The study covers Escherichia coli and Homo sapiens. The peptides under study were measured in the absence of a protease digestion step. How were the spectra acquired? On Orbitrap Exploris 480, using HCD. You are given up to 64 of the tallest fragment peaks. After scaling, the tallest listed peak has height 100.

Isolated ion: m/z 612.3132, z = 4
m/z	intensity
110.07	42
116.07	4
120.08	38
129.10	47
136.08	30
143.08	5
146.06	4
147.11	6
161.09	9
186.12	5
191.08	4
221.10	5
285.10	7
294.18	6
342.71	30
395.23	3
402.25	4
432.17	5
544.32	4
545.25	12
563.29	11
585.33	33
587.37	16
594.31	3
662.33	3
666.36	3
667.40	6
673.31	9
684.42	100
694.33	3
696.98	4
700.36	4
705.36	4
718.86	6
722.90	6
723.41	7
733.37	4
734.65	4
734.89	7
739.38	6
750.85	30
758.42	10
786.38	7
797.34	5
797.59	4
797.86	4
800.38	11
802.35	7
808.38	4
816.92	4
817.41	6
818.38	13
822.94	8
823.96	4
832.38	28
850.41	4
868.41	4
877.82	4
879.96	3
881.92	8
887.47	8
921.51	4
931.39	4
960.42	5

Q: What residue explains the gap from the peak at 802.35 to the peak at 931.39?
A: Observed difference: 129.04. Matching residue: glutamate (E). Residue mass: 129.04.

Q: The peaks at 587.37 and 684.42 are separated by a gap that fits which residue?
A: The interval measures 97.05 and matches proline (P), residue mass 97.05.

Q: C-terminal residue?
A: Glutamine, symbol Q.

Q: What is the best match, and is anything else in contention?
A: HM(ox)FLQEEAIDRNYVPGKVRQ [99%]

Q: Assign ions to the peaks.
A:
* 110.07 = Imm-H
* 120.08 = Imm-F
* 136.08 = Imm-Y
* 186.12 = internal-GK
* 221.10 = b(2)-CH4SO
* 285.10 = b(2)
* 294.18 = y(5)²⁺
* 342.71 = y(6)²⁺
* 402.25 = y(3)
* 432.17 = b(3)
* 545.25 = b(4)
* 587.37 = y(5)
* 666.36 = y(11)²⁺
* 667.40 = y(6)-NH3
* 673.31 = b(5)
* 684.42 = y(6)
* 722.90 = y(12)²⁺
* 723.41 = y(12)²⁺ 13C
* 750.85 = b(12)²⁺
* 758.42 = y(13)²⁺
* 802.35 = b(6)
* 822.94 = y(14)²⁺
* 832.38 = b(13)²⁺
* 881.92 = b(14)²⁺
* 887.47 = y(15)²⁺
* 931.39 = b(7)

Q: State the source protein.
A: Sorting nexin-12 (SNX12, Q9UMY4, Homo sapiens), residues 143 to 162.

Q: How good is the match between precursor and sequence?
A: The theoretical m/z is 612.3129, which gives an error of +0.6 ppm.

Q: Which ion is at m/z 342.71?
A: m/z 342.71 is labelled y(6)²⁺, which refers to the last 6 residues (PGKVRQ), charge 2+.

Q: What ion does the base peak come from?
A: The ion y(6) gives the peak at m/z 684.42; it corresponds to the last 6 residues (PGKVRQ), charge 1+.